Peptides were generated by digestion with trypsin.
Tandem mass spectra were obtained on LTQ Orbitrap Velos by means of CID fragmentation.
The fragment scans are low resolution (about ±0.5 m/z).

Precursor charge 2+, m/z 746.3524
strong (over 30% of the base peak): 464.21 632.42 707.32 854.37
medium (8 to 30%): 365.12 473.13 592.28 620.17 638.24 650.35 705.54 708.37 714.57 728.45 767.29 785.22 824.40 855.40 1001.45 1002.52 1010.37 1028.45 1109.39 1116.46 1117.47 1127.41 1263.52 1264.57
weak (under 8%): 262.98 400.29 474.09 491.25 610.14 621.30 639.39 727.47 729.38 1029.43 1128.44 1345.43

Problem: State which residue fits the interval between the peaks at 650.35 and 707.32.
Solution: The residue mass of glycine (G) is 57.02, which matches the gap of 56.97.

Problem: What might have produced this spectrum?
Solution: EVFDFFGWVAM(+15.99)K [near certain]

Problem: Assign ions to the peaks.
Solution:
365.12: y3
464.21: y4
473.13: b4-H2O
491.25: b4
610.14: a5
620.17: b5-H2O
621.30: b5-H2O+i
632.42: y10²⁺
638.24: b5
639.39: b5+i
650.35: y5
707.32: y6
708.37: y6+i
767.29: b6-H2O
785.22: b6
824.40: b7-H2O
854.37: y7
855.40: y7+i
1001.45: y8
1002.52: y8+i
1010.37: b8-H2O
1028.45: b8
1029.43: b8+i
1109.39: b9-H2O
1116.46: y9
1117.47: y9+i
1127.41: b9
1128.44: b9+i
1263.52: y10
1264.57: y10+i
1345.43: b11